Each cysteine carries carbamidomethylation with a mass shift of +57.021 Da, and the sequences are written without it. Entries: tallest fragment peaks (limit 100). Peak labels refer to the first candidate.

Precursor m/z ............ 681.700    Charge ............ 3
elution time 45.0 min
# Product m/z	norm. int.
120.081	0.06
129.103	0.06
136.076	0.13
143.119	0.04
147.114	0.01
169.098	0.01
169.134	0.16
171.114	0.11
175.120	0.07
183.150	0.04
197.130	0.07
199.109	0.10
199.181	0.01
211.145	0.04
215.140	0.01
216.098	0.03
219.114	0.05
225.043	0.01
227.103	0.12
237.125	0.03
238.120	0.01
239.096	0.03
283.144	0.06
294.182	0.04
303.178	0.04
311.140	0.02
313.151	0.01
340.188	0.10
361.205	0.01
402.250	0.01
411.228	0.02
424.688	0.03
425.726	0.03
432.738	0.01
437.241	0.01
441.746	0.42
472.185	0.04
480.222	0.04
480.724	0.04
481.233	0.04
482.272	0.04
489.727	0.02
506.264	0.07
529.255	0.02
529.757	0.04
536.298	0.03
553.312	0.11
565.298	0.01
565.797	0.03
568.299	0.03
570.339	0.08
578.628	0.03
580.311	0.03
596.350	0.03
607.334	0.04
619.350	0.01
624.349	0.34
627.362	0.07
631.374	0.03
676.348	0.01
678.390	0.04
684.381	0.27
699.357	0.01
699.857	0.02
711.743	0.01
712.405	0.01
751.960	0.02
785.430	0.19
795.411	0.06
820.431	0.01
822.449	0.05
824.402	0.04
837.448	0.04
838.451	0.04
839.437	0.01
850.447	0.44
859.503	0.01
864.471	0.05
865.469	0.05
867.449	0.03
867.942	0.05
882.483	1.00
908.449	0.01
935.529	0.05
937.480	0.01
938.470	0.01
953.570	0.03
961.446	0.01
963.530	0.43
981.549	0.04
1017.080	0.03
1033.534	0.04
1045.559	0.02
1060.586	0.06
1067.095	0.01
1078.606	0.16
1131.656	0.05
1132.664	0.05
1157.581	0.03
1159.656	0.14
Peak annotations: 882.48: y10, 441.75: y10 2+, 684.38: y8, 785.43: y9, 1078.61: y12, 169.13: int(PV-CO), 227.10: int(PE), 553.31: y6-NH3, 171.11: int(AV), 199.11: int(PT), 340.19: int(PEL), 570.34: y6, 627.36: y7, 197.13: int(PV), 175.12: y1, 283.14: int(GGPA), 1060.59: y12-H2O, 864.47: y10-H2O, 183.15: int(LP-CO), 211.15: int(LP), 294.18: int(PVP), 482.27: y11-H2O 2+, 303.18: y3, 981.55: y11, 143.12: int(AV-CO), 596.35: y13 2+, 216.10: int(TGG), 411.23: int(APEL), 313.15: int(PTGG), 432.74: y10-H2O 2+, 169.10: int(AP), 437.24: int(PELP), 402.25: y4
Suggested sequence: [Carbamyl]-GIVNGAAPELPVPTGGPAVGAR - probable
Molecular formula: C89H147N27O28; Bond coverage: 11 of 21; Source protein: V-type proton ATPase subunit B, brain isoform (ATP6V1B2, P21281); Position in protein: 8-29; Species: Homo sapiens; Residues the ladder does not order: G1-E9, P17-A18, G20-A21

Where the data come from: Taxonomy: Homo sapiens. Proteins were cut into peptides with trypsin. The fragmentation method was HCD.